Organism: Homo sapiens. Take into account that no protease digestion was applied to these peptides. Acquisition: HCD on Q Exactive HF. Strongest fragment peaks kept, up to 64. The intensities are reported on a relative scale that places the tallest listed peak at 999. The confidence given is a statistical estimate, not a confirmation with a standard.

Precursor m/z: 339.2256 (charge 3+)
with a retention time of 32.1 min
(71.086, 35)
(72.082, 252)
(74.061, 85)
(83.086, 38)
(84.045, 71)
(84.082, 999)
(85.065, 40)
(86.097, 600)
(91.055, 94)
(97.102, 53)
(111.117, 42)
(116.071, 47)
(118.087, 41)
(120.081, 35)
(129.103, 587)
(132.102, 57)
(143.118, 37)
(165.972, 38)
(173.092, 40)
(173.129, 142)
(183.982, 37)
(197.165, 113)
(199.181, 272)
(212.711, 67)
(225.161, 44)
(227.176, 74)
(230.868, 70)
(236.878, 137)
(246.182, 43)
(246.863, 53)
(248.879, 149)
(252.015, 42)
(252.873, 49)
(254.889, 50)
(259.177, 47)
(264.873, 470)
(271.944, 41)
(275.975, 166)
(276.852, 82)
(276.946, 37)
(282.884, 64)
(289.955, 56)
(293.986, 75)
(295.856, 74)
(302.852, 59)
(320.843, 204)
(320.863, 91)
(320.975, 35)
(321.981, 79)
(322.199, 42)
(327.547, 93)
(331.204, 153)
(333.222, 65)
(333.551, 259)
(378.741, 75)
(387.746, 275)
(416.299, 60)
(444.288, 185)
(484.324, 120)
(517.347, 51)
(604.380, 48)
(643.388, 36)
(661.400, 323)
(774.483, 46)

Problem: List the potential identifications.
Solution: KLLGSTKRL
Est. probability: 0.99

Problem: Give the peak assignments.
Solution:
- Imm-T, 74.061
- Imm-K-NH3, 84.082
- Imm-L/I, 86.097
- y1+, 132.102
- b2-NH3+, 225.161
- y4++, 259.177
- y6-H2O++, 322.199
- y6++, 331.204
- p-H2O+++, 333.222
- p-NH3+++, 333.551
- y7-H2O++, 378.741
- y7++, 387.746
- y3+, 416.299
- y8++, 444.288
- y4+, 517.347
- y5+, 604.380
- y6-H2O+, 643.388
- y6+, 661.400
- y7+, 774.483

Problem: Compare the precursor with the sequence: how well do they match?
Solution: That is an error of 0.0 ppm, since the calculated m/z is 339.2256.

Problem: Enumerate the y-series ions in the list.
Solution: y1, y3, y4, y5, y6, y7 and y8.